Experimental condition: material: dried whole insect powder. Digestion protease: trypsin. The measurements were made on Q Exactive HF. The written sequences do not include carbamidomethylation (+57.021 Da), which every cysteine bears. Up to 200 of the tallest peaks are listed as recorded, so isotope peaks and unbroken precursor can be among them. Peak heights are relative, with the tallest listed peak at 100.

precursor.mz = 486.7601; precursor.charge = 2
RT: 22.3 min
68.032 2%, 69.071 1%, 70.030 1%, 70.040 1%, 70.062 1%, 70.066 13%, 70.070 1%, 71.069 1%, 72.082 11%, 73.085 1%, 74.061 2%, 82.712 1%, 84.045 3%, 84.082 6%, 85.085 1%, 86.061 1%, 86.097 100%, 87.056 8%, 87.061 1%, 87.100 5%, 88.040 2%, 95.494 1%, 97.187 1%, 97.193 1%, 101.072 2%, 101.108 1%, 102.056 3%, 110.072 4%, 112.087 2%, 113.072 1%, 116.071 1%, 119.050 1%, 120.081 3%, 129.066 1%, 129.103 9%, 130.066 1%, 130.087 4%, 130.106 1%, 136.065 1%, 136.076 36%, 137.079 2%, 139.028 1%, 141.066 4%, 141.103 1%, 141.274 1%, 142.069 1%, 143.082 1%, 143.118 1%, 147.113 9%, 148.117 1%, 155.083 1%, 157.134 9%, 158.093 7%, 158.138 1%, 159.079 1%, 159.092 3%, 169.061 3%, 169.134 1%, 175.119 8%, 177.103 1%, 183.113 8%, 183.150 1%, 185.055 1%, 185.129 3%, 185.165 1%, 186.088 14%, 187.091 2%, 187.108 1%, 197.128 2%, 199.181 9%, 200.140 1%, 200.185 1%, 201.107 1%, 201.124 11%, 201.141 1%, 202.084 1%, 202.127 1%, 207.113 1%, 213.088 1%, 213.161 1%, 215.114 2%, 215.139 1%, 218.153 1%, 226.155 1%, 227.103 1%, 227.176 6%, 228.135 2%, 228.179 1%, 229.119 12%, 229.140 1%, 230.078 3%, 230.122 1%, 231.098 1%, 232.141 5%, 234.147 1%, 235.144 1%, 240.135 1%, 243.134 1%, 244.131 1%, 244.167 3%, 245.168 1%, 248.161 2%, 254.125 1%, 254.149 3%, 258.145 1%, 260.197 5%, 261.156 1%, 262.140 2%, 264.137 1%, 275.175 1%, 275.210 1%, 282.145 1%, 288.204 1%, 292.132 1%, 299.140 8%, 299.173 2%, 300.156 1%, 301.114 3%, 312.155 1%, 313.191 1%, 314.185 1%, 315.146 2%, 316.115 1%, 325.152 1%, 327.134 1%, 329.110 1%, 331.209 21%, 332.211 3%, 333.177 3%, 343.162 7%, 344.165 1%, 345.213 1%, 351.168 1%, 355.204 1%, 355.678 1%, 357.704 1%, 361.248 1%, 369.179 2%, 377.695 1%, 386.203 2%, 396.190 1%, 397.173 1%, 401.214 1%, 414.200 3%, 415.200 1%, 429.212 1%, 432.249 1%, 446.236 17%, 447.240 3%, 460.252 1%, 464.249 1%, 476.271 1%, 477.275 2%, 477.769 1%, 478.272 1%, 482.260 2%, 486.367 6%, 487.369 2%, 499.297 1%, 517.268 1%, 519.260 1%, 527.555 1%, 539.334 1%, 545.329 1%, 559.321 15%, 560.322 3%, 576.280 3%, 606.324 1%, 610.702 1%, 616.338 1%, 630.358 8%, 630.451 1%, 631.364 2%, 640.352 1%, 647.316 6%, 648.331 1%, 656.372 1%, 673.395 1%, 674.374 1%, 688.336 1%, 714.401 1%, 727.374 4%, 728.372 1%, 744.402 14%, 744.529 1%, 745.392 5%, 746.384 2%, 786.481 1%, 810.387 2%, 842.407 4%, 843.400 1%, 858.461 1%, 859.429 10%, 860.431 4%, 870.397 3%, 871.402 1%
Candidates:
#1 LDNAIDVGR: high
Cleavages seen: 8 of 8
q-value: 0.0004
Protein: Juvenile hormone binding protein (Q94607)
Order not fixed by the main ion series: none
What each peak is: 86.097 [imm. L/I] | 331.209 [y3] | 446.236 [y4] | 559.321 [y5] | 186.088 [int(NA)] | 744.402 [y7] | 229.119 [b2] | 72.082 [imm. V] | 201.124 [a2] | 859.429 [y8] | 157.134 [int(AI-28)] | 87.056 [imm. N] | 175.119 [y1] | 630.358 [y6] | 158.093 [y1-17] | 343.162 [b3] | 87.100 [imm. L/I M+1] | 232.141 [y2] | 727.374 [y7-17] | 860.431 [y8 M+1] | 842.407 [y8-17] | 560.322 [y5 M+1] | 414.200 [b4] | 185.129 [int(AI)] | 447.240 [y4 M+1] | 230.078 [int(DN)] | 332.211 [y3 M+1] | 301.114 [int(DNA)] | 215.114 [y2-17] | 88.040 [imm. D] | 299.173 [int(NAI)] | 187.091 [int(NA) M+1] | 386.203 [a4] | 631.364 [y6 M+1] | 112.087 [imm. R-17] | 429.212 [y4-17] | 314.185 [y3-17] | 325.152 [b3-18] | 728.372 [y7-17 M+1] | 230.122 [b2 M+1] | 397.173 [b4-17] | 396.190 [b4-18] | 415.200 [b4 M+1] | 344.165 [b3 M+1] | 158.138 [int(AI-28) M+1] | 202.127 [a2 M+1] | 73.085 [imm. V M+1] | 202.084 [int(DN-28)] | 300.156 [int(AID)]